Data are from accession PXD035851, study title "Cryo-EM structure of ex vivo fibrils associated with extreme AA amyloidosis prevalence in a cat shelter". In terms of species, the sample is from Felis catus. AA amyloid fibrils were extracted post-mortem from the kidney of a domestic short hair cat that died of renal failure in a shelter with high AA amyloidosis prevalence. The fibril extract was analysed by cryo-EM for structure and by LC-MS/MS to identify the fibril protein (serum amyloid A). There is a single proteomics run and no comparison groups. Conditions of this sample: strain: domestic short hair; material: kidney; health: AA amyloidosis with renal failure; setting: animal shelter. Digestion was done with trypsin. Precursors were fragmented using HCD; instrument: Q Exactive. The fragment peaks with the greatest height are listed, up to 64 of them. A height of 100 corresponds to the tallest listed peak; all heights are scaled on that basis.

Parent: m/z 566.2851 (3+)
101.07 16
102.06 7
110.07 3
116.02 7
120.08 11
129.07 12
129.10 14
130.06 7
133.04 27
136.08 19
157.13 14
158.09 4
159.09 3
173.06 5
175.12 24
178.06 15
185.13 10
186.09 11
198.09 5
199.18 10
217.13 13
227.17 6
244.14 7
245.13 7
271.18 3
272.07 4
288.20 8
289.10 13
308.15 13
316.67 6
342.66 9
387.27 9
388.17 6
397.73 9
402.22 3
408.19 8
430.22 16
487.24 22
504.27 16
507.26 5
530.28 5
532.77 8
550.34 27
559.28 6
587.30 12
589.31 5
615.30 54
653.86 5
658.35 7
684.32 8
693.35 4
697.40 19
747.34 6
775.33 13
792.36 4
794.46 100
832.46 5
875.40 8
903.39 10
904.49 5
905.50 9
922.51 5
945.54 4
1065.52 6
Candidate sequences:
1. RSWGQC[Carbamidomethyl]QPFYVLR [99%]
Formula: C77H113N23O19S
Calculated mass: 1695.8304 Da
Matched intensity: 70%
Cleavages seen: 11 of 12
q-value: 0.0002
Protein match: Nephronectin (NPNT, A0ABI7Z288)
Protein positions: 51-63
Taxon: Felis catus
Neutral mass: 1695.833 Da
Residues the ladder does not order: R1-S2
Explained peaks: y6 (794.46), b5 (615.30), imm(C(cam)) (133.04), y4 (550.34), y1 (175.12), b4 (487.24), y5 (697.40), imm(Y) (136.08), b3 (430.22), imm(Q) (101.07), internal QC[Carbamidomethyl] (289.10), b5++ (308.15), internal PF-CO (217.13), b6 (775.33), a5 (587.30), internal GQ (186.09), imm(F) (120.08), b7 (903.39), y3 (387.27), y6++ (397.73), internal PFY (408.19), a7 (875.40), y2 (288.20), internal PF (245.13), b2 (244.14), a6 (747.34), b6++ (388.17), y8-NH3 (1065.52), internal PFYV (507.26), y7 (922.51), y1-NH3 (158.09), imm(W) (159.09), a3 (402.22), y2-NH3 (271.18)